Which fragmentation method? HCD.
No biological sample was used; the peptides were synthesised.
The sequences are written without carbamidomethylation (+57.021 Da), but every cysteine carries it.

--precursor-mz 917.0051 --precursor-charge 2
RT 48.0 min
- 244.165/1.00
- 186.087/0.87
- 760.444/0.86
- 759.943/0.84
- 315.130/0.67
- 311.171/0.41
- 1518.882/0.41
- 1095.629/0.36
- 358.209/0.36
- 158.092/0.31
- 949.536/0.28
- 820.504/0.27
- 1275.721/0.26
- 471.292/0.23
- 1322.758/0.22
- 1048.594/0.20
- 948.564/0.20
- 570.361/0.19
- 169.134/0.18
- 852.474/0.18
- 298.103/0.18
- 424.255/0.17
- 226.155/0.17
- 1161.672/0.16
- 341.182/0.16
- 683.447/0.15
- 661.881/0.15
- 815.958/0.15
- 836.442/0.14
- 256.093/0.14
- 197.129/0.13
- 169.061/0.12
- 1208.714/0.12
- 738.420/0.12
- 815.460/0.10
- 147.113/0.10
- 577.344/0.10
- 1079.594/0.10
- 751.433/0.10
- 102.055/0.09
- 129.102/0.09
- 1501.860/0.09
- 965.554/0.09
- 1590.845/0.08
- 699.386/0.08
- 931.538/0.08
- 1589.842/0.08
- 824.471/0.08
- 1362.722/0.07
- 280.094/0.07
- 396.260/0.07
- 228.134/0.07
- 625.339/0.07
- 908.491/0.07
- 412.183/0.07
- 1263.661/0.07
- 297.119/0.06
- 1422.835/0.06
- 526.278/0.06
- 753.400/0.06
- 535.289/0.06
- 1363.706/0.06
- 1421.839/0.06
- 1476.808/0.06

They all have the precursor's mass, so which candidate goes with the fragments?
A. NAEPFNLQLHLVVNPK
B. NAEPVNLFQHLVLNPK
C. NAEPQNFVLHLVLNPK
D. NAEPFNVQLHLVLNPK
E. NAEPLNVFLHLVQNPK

B, which is NAEPVNLFQHLVLNPK. Matches (b and y ions) = 11 for A, 21 for B, 17 for C, 17 for D and 13 for E.

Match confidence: near certain
Peak assignments: y2 (244.165) | b2 (186.087) | y13++ 13C (760.444) | y13++ (759.943) | b3 (315.130) | PVN internal (311.171) | y13 (1518.882) | y9 (1095.629) | y3 (358.209) | a2 (158.092) | y7 (820.504) | y4 (471.292) | y11 (1322.758) | y8 (948.564) | y5 (570.361) | PV-CO internal (169.134) | b3-NH3 (298.103) | PVNL internal (424.255) | y2-H2O (226.155) | y3-NH3 (341.182) | y6 (683.447) | y11++ (661.881) | y14-NH3++ (815.958) | PV internal (197.129) | b2-NH3 (169.061) | y10 (1208.714) | y14-H2O++ (815.460) | y1 (147.113) | y13-NH3++ (751.433) | immonium E (102.055) | y1-H2O (129.102) | y13-NH3 (1501.860) | b14 13C (1590.845) | PVNLFQ internal (699.386) | y8-NH3 (931.538) | b14 (1589.842) | y14++ (824.471) | b12 (1362.722) | NL internal (228.134) | p-NH3++ (908.491) | b4 (412.183) | b3-H2O (297.119) | y12 13C (1422.835) | LFQH internal (526.278) | y12 (1421.839)